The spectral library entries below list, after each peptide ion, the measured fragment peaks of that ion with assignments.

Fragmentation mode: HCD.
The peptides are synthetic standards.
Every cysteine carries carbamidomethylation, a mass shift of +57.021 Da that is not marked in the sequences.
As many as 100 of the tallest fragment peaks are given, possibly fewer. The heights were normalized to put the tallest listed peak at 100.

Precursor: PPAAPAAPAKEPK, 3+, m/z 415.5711
115.086  2
126.055  3
129.102  33 = y1-H2O
130.087  4 = y1-NH3
141.102  18 = PA-CO internal
147.113  11 = y1
167.118  3 = a2
169.097  34 = PA internal
169.133  22
183.077  4
184.618  2
186.125  3
195.113  8 = b2
197.128  8
200.104  8
200.139  4 = AK internal
203.626  2
212.139  3
213.124  3
217.624  15
226.155  16 = y2-H2O
240.134  40 = PAA internal
244.165  75 = y2
258.145  3 = KE internal
266.150  15 = b3
268.165  4
272.682  4
283.176  4
285.192  3
287.136  2
297.192  16 = PAK internal
309.192  9 = a4
311.171  7 = AAPA internal
326.195  12 = y6-H2O++
329.181  6 = AKE internal
335.200  57 = y6++
337.187  94 = b4
343.210  2
355.198  20 = y3-H2O
357.177  9
360.235  4
363.202  4
368.230  3 = APAK internal
370.717  3 = y7++
373.208  6 = y3
380.229  5
381.221  2
382.208  2
383.223  3 = y12+++
396.227  4
398.238  2
406.242  2 = y8++
408.224  32 = PAAPA internal
426.235  59 = PAKE internal
434.241  8 = b5
451.268  4
452.747  3
454.763  17 = y9++
465.246  2
473.319  8
477.282  33 = a6
479.260  14 = PAAPAA internal
479.754  6
490.284  5 = y10++
492.270  2 = b11-H2O++
497.270  6
501.304  15 = y4
502.314  3
505.277  100 = b6
506.767  2
523.291  2 = PAKEP internal
523.781  3
527.333  2
531.288  3
536.319  2 = PAAPAK internal
541.299  2
544.357  16
548.319  28 = a7
554.333  4 = y5-H2O
568.310  2
572.340  32 = y5
574.327  4 = y12++
576.314  36 = b7
642.360  2
647.352  8
651.383  3 = y6-H2O
659.384  19
665.360  6
669.393  62 = y6
716.407  2 = a9
736.397  2
740.427  8 = y7
742.423  2
744.403  5 = b9
760.432  6
762.428  2
811.462  6 = y8
847.464  15
908.520  14 = y9
979.559  3 = y10
Estimated probability: 0.99

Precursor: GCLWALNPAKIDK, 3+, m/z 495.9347
110.071  3
120.081  22
127.050  4
129.102  22 = y1-H2O
130.065  13
130.086  8 = y1-NH3
132.081  7
133.043  3 = imm. C(cam)
136.076  4
141.102  24
147.113  16 = y1
155.081  4
156.011  3
157.134  16 = AL-CO internal
158.096  4
159.092  31 = imm. W
170.060  5
173.128  4
175.119  7
183.113  5
184.006  4
185.128  10 = AL internal
187.087  8
190.065  26 = a2
191.118  14
200.139  7 = AK internal
201.033  37
212.103  4 = NP internal
213.103  5
218.059  100 = b2
219.113  9
228.134  9 = LN internal
230.129  21 = WA-CO internal
233.164  4
240.134  30
241.097  7
242.150  4
246.127  9 = CL-CO internal
254.149  6
258.123  35 = WA internal
262.140  14 = y2
272.175  26 = LW-CO internal
274.121  3 = CL internal
283.139  4 = NPA internal
297.192  16 = PAK internal
299.172  7 = ALN internal
300.171  29 = LW internal
311.171  3
312.156  3
326.187  3
331.142  13 = b3
336.207  16 = y6++
357.212  3 = y3-H2O
371.206  27 = LWA internal
375.224  11 = y3
384.717  7 = y7-NH3++
393.229  12 = y7++
396.225  4 = ALNP internal
410.277  11 = PAKI internal
411.235  5 = NPAK internal
413.720  5
440.233  10
449.772  7 = y8++
485.295  24 = y9++
503.319  12 = y4
513.778  5
517.223  4 = b4
524.321  7
525.305  12 = PAKID internal
543.314  3
553.320  7
557.323  7 = y5-NH3
561.304  3
568.802  7
569.298  10
569.813  17 = y10-NH3++
574.359  7 = y5
578.329  35 = y10++
588.261  3 = b5
595.359  3
634.871  12 = y11++
637.410  4
639.349  5
653.406  6
666.402  4
671.408  90 = y6
708.441  6
709.434  3
768.425  7 = y7-NH3
785.452  43 = y7
823.467  5
826.433  8
835.458  3
881.512  3 = y8-NH3
892.475  5
898.535  34 = y8
952.541  3 = y9-NH3
969.572  38 = y9
1009.548  3
1026.547  5
Estimated probability: 0.99

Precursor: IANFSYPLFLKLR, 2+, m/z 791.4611
120.081  11 = imm. F
129.102  6
136.076  8 = imm. Y
157.134  12 = a2
158.093  1 = y1-NH3
169.061  2
175.119  13 = y1
183.149  4 = PL-CO internal
185.128  20 = b2
186.087  11 = AN internal
207.113  2 = FS-CO internal
211.144  8 = PL internal
217.097  4 = FS-H2O internal
223.108  2 = SY-CO internal
233.165  2 = LF-CO internal
234.124  15 = NF-CO internal
235.106  3 = FS internal
242.187  2 = LK internal
243.115  1
245.093  2
251.102  1 = SY internal
254.150  2
261.124  1 = YP internal
261.159  2 = LF internal
262.119  11 = NF internal
271.175  2 = a3
287.103  1
287.176  2
288.134  2
288.203  5 = y2
299.171  20 = b3
303.172  2
304.129  2
305.162  1
314.112  3
330.181  2
331.140  13 = NFS-H2O internal
332.128  2
333.156  4 = ANF internal
341.182  2
346.176  3
349.150  4 = NFS internal
356.266  1
358.213  13 = PLF internal
368.193  1
375.164  2
380.160  3
382.245  1
385.150  7
399.270  4 = y3-NH3
401.220  2
402.177  4
403.161  4
416.299  7 = y3
417.214  5
418.246  3 = a4
420.187  2 = ANFS internal
443.231  2
443.302  3
443.797  6 = y7++
446.240  2 = b4
451.196  1
470.238  1
471.298  5 = PLFL internal
488.253  1
502.337  1 = LFLK internal
512.357  3 = y4-NH3
515.260  1 = b5-H2O
516.248  1 = b5-NH3
520.220  2
521.262  4
525.329  2 = y8++
529.383  7 = y4
536.282  1
548.215  2
565.241  2
590.297  2
599.389  4 = PLFLK internal
659.423  2 = y5-NH3
676.452  11 = y5
694.465  2
712.470  3
789.534  7 = y6
868.568  1
869.562  8 = y7-NH3
886.587  100 = y7
962.567  1
1032.635  2
1033.623  1
1049.651  26 = y8
1119.659  3 = y9-NH3
1136.684  38 = y9
1266.740  1
1283.752  13 = y10
1293.725  1
1380.780  2 = y11-NH3
1397.801  7 = y11
1468.843  4 = y12
1469.822  2
1479.806  2
Estimated probability: 0.99

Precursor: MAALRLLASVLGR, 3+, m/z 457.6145
101.071  3
102.055  2
104.053  48 = imm. M
105.144  3
106.048  2
110.071  8
112.086  13 = imm. R-NH3
115.086  10
116.070  7
120.081  33
129.102  25
130.068  21
130.086  11
136.076  3
136.288  4
143.695  3
144.543  3
147.112  9
149.688  3
156.076  5
158.062  6
158.092  14 = y1-NH3
171.112  8 = LG internal
175.090  42 = a2
175.119  41 = y1
178.202  5
179.085  77
183.150  6
185.092  6
185.127  6 = AL internal
187.958  7
188.038  7
189.126  17
199.180  31 = LL-CO internal
203.084  18 = b2
205.121  12
210.126  4
211.145  5
212.317  6
213.159  6 = VL internal
215.113  15 = y2-NH3
217.133  9
222.022  13
227.175  34 = LL internal
231.169  22
232.139  10 = y2
233.165  7
240.035  12
243.116  20
251.048  21
251.966  6
253.090  6
253.166  19
274.122  7 = b3
280.165  6
280.267  6
298.176  6
321.064  30
328.199  10 = y3-NH3
333.089  28
345.223  23 = y3
388.289  7
395.240  8
419.238  10
435.213  6
444.290  7 = y4
474.000  7
531.324  25 = y5
543.303  9 = b5
547.336  17
549.361  14 = y10++
558.402  8
560.397  6
563.260  10
584.880  80 = y11++
586.283  6
602.364  33 = y6
620.397  100 = y12++
625.392  12
638.433  6
671.466  6
691.355  34
715.446  23 = y7
725.464  7
796.518  12
800.518  6
801.880  6
828.533  25 = y8
890.769  6
895.561  7
967.598  10 = y9-NH3
1353.879  7
Estimated probability: 0.99

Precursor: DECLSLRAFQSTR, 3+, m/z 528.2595
120.081  2 = imm. F
133.043  7 = imm. C(cam)
181.061  4
199.071  3
217.082  22 = a2
245.077  14 = b2
246.127  3
262.104  3
314.098  4
363.199  2 = y3
377.112  2 = a3
387.098  2 = b3-H2O
405.108  11 = b3
427.182  2
433.235  4 = y7++
437.708  1 = b7++
440.899  2
441.232  3
446.904  10 = y11+++
489.778  9 = y8++
491.257  5 = y4
493.246  2
516.252  3
516.585  3
522.258  2 = prec-H2O+++
533.294  57 = y9++
581.327  1 = y10-NH3++
589.836  55 = y10++
638.325  2 = y5
660.848  1 = y11-H2O++
661.340  3 = y11-NH3++
669.851  100 = y11++
709.364  2 = y6
725.368  2 = y12-H2O++
734.375  1 = y12++
739.365  10
Estimated probability: 0.99

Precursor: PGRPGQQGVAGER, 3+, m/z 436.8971
101.071  4 = imm. Q
112.087  10 = imm. R-NH3
115.087  5
116.071  5
127.087  4 = a2
129.066  5 = AG internal
129.103  10
136.076  5
155.082  7 = b2
158.092  13 = y1-NH3
159.077  3 = GE-CO internal
172.108  6
175.119  45 = y1
187.072  6 = GE internal
197.103  14
214.130  10 = GR internal
226.119  3
233.132  3 = b5++
241.645  15
258.108  5 = AGE internal
269.125  8
269.161  4
283.138  4 = PGQ internal
283.166  21
287.135  7 = y2-NH3
288.647  4 = b6-NH3++
294.156  7 = b3-NH3
297.160  16 = b6++
300.167  3
304.161  4 = y2
305.675  20
311.182  20 = b3
326.145  10
338.679  4
339.174  3
344.156  15 = y3-NH3
347.193  6
349.682  4 = y7-H2O++
351.170  3
352.678  4 = b7-NH3++
358.678  3
361.184  37 = y3
367.190  4
368.202  6 = GRPG internal
372.675  4
381.188  9 = b8-NH3++
385.231  4
389.702  8 = b8++
397.186  3
411.199  3 = PGQQ internal
414.208  3 = y4-H2O
415.193  16 = y4-NH3
416.725  5
425.238  5
432.220  100 = y4
465.258  14 = b5
468.269  13
479.235  4
482.284  12
491.242  6 = y10-NH3++
496.262  13
499.756  3 = y10++
513.289  6
531.289  22 = y5
553.274  3
565.322  19 = a6
571.285  3 = y6-NH3
576.292  3 = b6-NH3
577.804  3 = y11++
579.299  4
588.310  56 = y6
589.300  24
589.790  7
593.315  31 = b6
596.325  4
597.320  3
597.802  26 = y12-NH3++
606.316  39 = y12++
610.341  7
624.322  6
636.322  3
650.337  3
664.318  5
681.336  7
693.379  4
699.343  14 = y7-NH3
716.367  11 = y7
733.374  4
735.393  3
744.342  4
750.400  12 = a8
761.372  8 = b8-NH3
778.396  21 = b8
832.441  3
849.471  4
884.417  3 = y9-NH3
901.443  3 = y9
964.449  3
981.473  5 = y10-NH3
998.502  9 = y10
Estimated probability: 0.99